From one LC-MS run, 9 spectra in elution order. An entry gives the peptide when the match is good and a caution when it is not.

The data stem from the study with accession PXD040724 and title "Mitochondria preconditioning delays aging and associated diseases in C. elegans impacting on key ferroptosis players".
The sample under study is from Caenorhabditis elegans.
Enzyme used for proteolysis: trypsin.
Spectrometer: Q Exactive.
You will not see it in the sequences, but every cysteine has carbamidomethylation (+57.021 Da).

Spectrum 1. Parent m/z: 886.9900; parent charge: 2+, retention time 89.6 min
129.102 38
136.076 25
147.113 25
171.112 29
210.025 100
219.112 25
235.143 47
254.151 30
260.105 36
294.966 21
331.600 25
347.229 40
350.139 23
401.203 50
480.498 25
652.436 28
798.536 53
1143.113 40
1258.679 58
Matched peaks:
147.113 y1
347.229 y3
798.536 y7
1258.679 y11
171.112 b2
401.203 b4
129.102 y1-18
254.151 b3-18
652.436 internal-PLKITV
Possible peptides:
1) GLTEINGCEPLKITVK selected as M+1 - 0.90

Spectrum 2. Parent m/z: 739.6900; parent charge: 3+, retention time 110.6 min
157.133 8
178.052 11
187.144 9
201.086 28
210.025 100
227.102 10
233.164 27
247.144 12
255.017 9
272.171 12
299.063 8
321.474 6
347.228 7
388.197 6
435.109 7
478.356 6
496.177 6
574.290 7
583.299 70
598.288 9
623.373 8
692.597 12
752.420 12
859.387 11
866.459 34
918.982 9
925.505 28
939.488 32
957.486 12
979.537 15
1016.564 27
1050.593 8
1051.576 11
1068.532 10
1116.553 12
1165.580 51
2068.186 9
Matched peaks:
347.228 y3
623.373 y5
752.420 y6
866.459 y7
979.537 y8
1050.593 y9
Possible peptides:
1) QSGFGKDMGEEALNEYLVTK selected as M+1 - 0.85
2) other - 0.15

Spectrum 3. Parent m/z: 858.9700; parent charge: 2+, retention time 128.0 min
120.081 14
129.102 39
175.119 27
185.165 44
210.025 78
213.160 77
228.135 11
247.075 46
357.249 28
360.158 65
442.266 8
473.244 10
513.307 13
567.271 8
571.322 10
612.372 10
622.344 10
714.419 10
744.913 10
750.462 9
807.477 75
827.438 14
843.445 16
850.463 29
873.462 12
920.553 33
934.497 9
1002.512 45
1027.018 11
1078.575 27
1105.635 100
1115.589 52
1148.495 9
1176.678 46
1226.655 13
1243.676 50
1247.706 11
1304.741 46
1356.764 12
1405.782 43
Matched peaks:
357.249 y3
873.462 y8
1002.512 y9
1115.589 y10
1243.676 y11
622.344 y11^2+
1356.764 y12
247.075 b2
360.158 b3
473.244 b4
714.419 b6
129.102 y1-18
1226.655 y11-17
Possible peptides:
1) DMLIKLESDVTNPLK selected as M+1 - 0.99

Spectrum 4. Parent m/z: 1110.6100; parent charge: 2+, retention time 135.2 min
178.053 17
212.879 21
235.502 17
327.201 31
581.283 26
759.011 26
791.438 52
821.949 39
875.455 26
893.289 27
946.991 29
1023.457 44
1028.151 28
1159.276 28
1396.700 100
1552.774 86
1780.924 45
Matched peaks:
581.283 y5
791.438 y7
1396.700 y13
1552.774 y15
946.991 y19^2+
327.201 b3
Possible peptides:
1) VINIGGLGVGFDSAKPLTGEFK selected as M+1 - 0.60
2) other - 0.40

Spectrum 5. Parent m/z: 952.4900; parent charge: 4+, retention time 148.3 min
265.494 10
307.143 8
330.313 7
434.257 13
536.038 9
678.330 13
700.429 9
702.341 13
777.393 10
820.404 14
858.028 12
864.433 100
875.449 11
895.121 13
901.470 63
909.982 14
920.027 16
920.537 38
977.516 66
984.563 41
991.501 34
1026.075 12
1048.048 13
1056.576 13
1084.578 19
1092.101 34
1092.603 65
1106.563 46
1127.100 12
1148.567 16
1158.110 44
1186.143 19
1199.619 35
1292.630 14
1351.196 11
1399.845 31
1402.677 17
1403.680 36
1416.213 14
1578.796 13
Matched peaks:
434.257 y4
678.330 y6
777.393 y7
864.433 y8
977.516 y9
1106.563 y10
1399.845 b12
700.429 b12^2+
920.027 b16^2+
984.563 b17^2+
1092.603 b19^2+
1158.110 b20^2+
1351.196 b25^2+
1026.075 b18-18^2+
Possible peptides:
1) RLEIPVLITNIHPGWVQ[+0.9840]TDMGGSNAEISVDESVTK - 0.35
2) RLEIPVLITNIHPGWVQTDMGGSN[+0.9840]AEISVDESVTK - 0.35
3) RLEIPVLITNIHPGWVQTDMGGSNAEISVDESVTK selected as M+1 - 0.10
4) other - 0.20

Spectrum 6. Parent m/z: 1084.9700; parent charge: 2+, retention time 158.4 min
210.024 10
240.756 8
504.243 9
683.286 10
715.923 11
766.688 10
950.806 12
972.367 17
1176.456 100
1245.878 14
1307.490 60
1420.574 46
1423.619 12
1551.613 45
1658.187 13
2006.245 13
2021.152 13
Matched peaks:
683.286 y5
972.367 y7
1176.456 y9
1307.490 y10
1420.574 y11
1551.613 y12
504.243 b5
Possible peptides:
1) FVAGELMLMGFCENACYR selected as M+1 - 0.90

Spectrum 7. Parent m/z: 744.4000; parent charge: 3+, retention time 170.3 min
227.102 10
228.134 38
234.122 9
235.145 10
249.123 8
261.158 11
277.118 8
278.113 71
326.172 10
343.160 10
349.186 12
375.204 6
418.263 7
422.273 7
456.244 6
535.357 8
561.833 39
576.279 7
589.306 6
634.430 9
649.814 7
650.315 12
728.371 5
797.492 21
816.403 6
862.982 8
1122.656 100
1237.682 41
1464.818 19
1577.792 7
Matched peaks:
422.273 y3
535.357 y4
634.430 y5
797.492 y6
1122.656 y9
561.833 y9^2+
1237.682 y10
1464.818 y12
862.982 y14^2+
278.113 b3
227.102 internal-PE
228.134 internal-LN
249.123 internal-EF-28
261.158 internal-FL
277.118 internal-EF
326.172 internal-LDP
343.160 internal-NLD
375.204 internal-FLN
456.244 internal-LNLD
Possible peptides:
1) GGYVEFLNLDPEVYVLFKK selected as M+1 - 0.99

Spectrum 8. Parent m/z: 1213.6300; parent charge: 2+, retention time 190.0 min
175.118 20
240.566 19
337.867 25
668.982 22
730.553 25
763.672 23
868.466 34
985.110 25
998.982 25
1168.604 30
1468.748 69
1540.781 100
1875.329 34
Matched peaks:
175.118 y1
868.466 y7
1168.604 y10
1468.748 y13
1540.781 b16-17
Possible peptides:
1) MGSVGLLEVASNVNSVFGFTQIR selected as M+1 - 0.45
2) MGSVGLLEVASN[+0.9840]VNSVFGFTQIR - 0.15
3) other - 0.40

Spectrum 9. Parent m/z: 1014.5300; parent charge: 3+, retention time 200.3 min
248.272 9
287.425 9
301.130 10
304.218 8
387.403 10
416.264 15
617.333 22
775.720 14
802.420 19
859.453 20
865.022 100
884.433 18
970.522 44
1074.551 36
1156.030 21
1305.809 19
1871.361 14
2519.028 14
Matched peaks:
416.264 y3
617.333 y5
859.453 y7
1074.551 y9
802.420 b7
Possible peptides:
1) ALNENFLVLFTLGSSSSSVSQELSNLQR selected as M+1 - 0.60
2) other - 0.40